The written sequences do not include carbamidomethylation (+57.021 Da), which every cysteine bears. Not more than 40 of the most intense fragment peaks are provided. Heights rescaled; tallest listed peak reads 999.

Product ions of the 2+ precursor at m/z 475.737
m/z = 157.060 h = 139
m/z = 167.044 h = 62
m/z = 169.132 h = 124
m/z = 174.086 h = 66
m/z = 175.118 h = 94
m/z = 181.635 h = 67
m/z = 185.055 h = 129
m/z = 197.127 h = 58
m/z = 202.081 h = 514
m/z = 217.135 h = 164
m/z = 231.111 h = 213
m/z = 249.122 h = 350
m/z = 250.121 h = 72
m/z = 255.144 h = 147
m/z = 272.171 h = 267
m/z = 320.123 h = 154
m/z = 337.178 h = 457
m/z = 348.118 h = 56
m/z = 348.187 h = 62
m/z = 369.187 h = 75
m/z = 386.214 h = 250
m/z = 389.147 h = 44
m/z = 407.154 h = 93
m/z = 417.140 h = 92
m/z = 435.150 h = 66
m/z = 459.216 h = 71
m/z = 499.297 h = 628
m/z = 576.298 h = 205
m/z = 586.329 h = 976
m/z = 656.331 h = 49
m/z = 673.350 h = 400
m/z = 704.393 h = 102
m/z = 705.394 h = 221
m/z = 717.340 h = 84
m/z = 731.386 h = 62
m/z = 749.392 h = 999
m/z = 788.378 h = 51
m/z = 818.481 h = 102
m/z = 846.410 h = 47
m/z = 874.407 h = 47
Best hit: SNYSLNPR (prob. 0.99)
Molecular formula: C40H63N13O14
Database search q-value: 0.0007
Protein's organism: Saccharomyces cerevisiae
Observed mass: 949.459 Da
Ions assigned: 174.086 -> a2, 175.118 -> y1, 185.055 -> b2-17, 202.081 -> b2, 255.144 -> y2-17, 272.171 -> y2, 348.118 -> b3-17, 369.187 -> y3-17, 386.214 -> y3, 435.150 -> b4-17, 499.297 -> y4, 586.329 -> y5, 731.386 -> y6-18, 749.392 -> y6, 846.410 -> y7-17

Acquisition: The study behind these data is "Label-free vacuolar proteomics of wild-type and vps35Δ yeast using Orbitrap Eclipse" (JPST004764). The sample under study is from Saccharomyces cerevisiae. Recorded for this sample: strain: BY4741; material: isolated vacuoles; genotype: wild type; time: stationary phase. Protease: trypsin. Note that the data were acquired on Orbitrap Eclipse with HCD fragmentation.